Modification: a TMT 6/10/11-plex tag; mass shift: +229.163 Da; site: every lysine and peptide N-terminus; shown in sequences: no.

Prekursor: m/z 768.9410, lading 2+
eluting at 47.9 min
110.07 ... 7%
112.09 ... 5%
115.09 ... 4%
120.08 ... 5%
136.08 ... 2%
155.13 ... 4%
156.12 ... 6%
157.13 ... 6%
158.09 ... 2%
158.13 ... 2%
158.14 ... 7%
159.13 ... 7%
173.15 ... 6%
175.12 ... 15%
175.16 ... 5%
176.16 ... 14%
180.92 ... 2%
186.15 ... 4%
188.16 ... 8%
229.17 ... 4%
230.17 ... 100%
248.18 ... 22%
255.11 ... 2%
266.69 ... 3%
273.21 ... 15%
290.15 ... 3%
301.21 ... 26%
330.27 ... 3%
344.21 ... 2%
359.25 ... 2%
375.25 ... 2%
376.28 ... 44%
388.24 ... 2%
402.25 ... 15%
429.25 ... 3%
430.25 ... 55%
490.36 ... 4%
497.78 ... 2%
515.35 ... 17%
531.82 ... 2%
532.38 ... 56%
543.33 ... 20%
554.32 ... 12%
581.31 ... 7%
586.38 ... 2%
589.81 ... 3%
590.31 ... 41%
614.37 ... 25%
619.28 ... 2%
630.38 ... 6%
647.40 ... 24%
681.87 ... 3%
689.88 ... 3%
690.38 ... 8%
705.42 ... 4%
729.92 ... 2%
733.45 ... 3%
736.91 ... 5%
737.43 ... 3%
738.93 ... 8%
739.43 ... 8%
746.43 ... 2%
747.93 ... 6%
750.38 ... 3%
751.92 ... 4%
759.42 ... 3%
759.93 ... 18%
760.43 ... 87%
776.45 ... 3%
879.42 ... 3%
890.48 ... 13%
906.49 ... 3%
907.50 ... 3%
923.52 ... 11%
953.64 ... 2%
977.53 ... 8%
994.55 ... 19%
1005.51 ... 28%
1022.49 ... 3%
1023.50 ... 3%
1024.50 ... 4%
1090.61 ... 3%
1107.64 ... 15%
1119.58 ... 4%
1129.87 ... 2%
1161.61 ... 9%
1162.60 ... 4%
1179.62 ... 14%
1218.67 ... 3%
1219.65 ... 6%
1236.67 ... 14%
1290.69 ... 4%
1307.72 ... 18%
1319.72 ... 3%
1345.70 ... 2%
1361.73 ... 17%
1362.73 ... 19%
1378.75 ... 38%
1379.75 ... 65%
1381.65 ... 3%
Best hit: AEIAFEDRK
Match confidence: 99%
Other candidates: none
PTMs: only the fixed ones; Mass error: -2.5 ppm; Matched intensity: 59%; Bonds covered: 8 of 8; Neutral mass: 1535.867 Da; Residues whose order the peaks leave open: none
Marked peaks: cleaved tag 230.17; precursor-NH3²⁺ 760.43; y2 532.38; b2 430.25; y1 376.28; b7 1005.51; b1 301.21; b4 614.37; y3 647.40; b3 543.33; y6 994.55; precursor-H2O²⁺ 759.93; y2-NH3 515.35; a1 273.21; y7 1107.64; a2 402.25; y8 1236.67; b6 890.48; y7²⁺ 554.32; y5 923.52; b8 1161.61; y6-NH3 977.53; b8²⁺ 581.31; y3-NH3 630.38; y8-NH3 1219.65; R-NH3 immonium 112.09; F immonium 120.08; y7-NH3 1090.61; y4-NH3 759.42; y4 776.45; y8-H2O 1218.67; y5-NH3 906.49; a4 586.38; y1-NH3 359.25; y6²⁺ 497.78

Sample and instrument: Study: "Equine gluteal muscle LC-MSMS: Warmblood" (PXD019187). The material is from Equus caballus. Recorded for this sample: strain: Warmblood; material: gluteus medius muscle; mixed groups: myofibrillar myopathy and control horses in one TMT10 set; extract: RIPA buffer protein extract, tryptic peptides. Digestion was done with trypsin. Spectra were acquired on Q Exactive HF.